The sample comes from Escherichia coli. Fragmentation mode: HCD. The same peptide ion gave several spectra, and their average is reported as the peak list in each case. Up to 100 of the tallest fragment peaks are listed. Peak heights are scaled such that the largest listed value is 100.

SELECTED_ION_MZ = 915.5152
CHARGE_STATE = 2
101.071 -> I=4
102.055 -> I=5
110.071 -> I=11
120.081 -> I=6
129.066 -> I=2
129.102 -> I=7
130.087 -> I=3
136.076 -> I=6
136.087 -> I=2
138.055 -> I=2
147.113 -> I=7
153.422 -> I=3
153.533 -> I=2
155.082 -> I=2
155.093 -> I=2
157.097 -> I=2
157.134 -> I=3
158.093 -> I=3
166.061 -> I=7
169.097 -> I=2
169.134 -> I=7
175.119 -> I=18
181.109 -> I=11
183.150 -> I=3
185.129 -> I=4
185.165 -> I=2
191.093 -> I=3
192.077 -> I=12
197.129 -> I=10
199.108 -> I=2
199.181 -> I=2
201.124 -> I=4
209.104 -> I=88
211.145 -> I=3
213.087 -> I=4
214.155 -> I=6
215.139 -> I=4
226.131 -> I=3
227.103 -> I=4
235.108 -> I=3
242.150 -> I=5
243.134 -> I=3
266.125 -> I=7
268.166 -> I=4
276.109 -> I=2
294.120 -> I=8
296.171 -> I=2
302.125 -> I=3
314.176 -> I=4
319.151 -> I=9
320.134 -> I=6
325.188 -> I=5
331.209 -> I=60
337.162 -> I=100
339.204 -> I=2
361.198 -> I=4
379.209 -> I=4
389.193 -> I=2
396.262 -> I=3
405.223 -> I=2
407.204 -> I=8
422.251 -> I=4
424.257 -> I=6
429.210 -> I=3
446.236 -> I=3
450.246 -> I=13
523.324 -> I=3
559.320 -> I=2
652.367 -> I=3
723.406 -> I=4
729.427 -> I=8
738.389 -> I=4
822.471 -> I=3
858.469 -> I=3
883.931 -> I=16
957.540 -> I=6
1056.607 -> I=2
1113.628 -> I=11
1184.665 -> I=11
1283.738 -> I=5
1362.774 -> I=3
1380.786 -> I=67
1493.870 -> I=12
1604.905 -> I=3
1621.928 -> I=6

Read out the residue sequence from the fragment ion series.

The precursor has m/z 915.5152 and charge 2+, which gives a neutral mass of 1829.016 Da.

y ladder, read from the C-terminal end, beginning with water plus a proton (19.018):
y1 175.119: +156.101 = R
y(n) 331.209: +156.090 = tentatively R, or G + V, order unknown
y(n) 446.236: +115.027 = D
y(n) 559.320: +113.084 = L/I
y(n) 729.427: +170.107 = tentatively A + V, or G + L/I, order unknown
y(n) 858.469: +129.042 = E
y(n) 957.540: +99.071 = V
y(n) 1056.607: +99.067 = V
y(n) 1113.628: +57.021 = G
y(n) 1184.665: +71.037 = A
y(n) 1283.738: +99.073 = V
y(n) 1380.786: +97.048 = P
y(n) 1493.870: +113.084 = L/I
y(n) 1621.928: +128.058 = Q
What is left from the last y ion to MH+: 208.10 = tentatively A + H, order unknown

b ions read from the N-terminal end; the starting point is a proton (1.007):
b2 209.104: +208.097 = tentatively A + H, order unknown
b3 337.162: +128.058 = Q
b4 450.246: +113.084 = L/I

These steps get as far as (208.097 Da)QLPVAGVVE(170.107 Da)LD(156.090 Da)R, leaving the gaps open. Mass does not tell L from I, so L stands for either.

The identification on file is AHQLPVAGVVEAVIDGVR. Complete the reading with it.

Gap 208.097 -> AH (208.096)
Gap 170.107 -> AV (170.106)
Gap 156.090 -> GV (156.090)
Its calculated mass is 1829.016 Da, and the precursor gives 1829.016.

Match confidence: near certain
Assignments: 101.071 Imm-Q, 102.055 Imm-E, 110.071 Imm-H, 129.066 internal AG, 129.102 internal GV-CO, 157.097 internal GV, 158.093 y1-NH3, 169.134 internal PV-CO, 175.119 y1, 181.109 a2, 183.150 internal LP-CO, 191.093 b2-H2O, 197.129 internal PV, 209.104 b2, 211.145 internal LP, 214.155 internal QL-CO, 242.150 internal QL, 266.125 internal HQ, 268.166 internal PVA, 319.151 b3-H2O, 320.134 b3-NH3, 325.188 internal PVAG, 331.209 y3, 337.162 b3, 339.204 internal QLP, 379.209 internal HQL, 422.251 a4, 424.257 internal PVAGV, 429.210 y4-NH3, 446.236 y4, 450.246 b4, 523.324 internal PVAGVV, 559.320 y5, 729.427 y7, 858.469 y8, 957.540 y9, 1056.607 y10, 1113.628 y11, 1184.665 y12, 1283.738 y13, 1362.774 y14-H2O, 1380.786 y14, 1493.870 y15, 1604.905 y16-NH3, 1621.928 y16